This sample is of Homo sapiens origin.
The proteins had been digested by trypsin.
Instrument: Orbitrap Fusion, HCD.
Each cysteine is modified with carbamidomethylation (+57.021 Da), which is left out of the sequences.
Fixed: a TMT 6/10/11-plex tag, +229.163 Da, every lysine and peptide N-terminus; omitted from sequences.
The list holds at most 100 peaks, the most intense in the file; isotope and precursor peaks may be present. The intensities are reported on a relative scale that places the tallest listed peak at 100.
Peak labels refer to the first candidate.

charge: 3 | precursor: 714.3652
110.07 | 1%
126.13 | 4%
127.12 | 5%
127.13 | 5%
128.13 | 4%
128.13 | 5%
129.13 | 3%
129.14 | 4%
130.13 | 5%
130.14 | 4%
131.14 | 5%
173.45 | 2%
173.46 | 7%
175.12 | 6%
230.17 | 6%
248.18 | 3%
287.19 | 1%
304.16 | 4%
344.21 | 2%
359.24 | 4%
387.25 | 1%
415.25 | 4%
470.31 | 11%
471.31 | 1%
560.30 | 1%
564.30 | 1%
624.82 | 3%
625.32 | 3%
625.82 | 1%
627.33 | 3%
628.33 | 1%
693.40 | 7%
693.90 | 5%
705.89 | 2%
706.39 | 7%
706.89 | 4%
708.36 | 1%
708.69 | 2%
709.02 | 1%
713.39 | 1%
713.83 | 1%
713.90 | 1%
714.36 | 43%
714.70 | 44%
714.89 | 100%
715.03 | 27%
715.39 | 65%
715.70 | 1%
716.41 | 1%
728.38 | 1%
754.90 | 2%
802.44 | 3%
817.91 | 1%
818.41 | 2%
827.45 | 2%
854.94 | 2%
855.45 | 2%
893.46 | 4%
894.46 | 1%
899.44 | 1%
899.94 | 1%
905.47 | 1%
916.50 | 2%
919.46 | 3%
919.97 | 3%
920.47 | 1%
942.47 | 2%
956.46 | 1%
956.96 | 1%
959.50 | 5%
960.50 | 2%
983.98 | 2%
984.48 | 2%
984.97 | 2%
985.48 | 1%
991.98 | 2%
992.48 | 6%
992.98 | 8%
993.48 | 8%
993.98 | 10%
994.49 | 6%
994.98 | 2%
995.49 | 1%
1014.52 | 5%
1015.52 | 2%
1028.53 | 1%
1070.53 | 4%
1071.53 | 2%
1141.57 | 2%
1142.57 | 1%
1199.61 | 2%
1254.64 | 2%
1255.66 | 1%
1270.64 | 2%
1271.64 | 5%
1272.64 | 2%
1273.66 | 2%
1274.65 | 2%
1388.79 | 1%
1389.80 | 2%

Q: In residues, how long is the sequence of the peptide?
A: It has 14 residues.

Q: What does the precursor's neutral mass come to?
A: From (m/z − 1.00728) × 3 we get 2140.074 Da.

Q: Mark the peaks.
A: y(1) +R at 175.12; y(2) +E at 304.16; y(7)++ at 560.30; y(8)++ +E at 624.82; y(12)++ at 817.91; y(13)++ +Y at 899.44; b(1) +N at 344.21; b(3) +YG at 564.30; b(6) +LTD at 893.46; b(9)++ +EEK at 754.90; b(11)++ +AE at 854.94; b(12)++ +E at 919.46; b(13)++ +E at 983.98; p-H2O+++ at 708.36; p-NH3+++ at 708.69; p+++ at 714.36; intact tag at 230.17; reporter at 126.13; reporter at 127.12; reporter at 127.13; reporter at 128.13; reporter at 128.13; reporter at 129.13; reporter at 129.14; reporter at 130.13; reporter at 130.14; reporter at 131.14; y(8)++ 13C at 625.32; y(8)++ 13C2 at 625.82; p-NH3+++ 13C at 709.02; p+++ 13C at 714.70; p+++ 13C2 at 715.03; y(12)++ 13C at 818.41; b(11)++ 13C at 855.45; b(6) 13C at 894.46; y(13)++ 13C at 899.94; b(12)++ 13C at 919.97; b(12)++ 13C2 at 920.47; b(13)++ 13C at 984.48; b(13)++ 13C2 at 984.97; b(13)++ 13C3 at 985.48

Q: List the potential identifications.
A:
  NYGLTDEEKAEEER (99%)

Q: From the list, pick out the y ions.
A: y1, y2, y7, y8, y12 and y13.

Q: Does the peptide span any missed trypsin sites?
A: The count is 1, after K9.

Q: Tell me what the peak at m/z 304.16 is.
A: m/z 304.16 corresponds to y(2), i.e. the last 2 residues (ER), charge 1+.

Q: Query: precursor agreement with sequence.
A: Referenced to the computed m/z of 714.3636, the error is +2.2 ppm.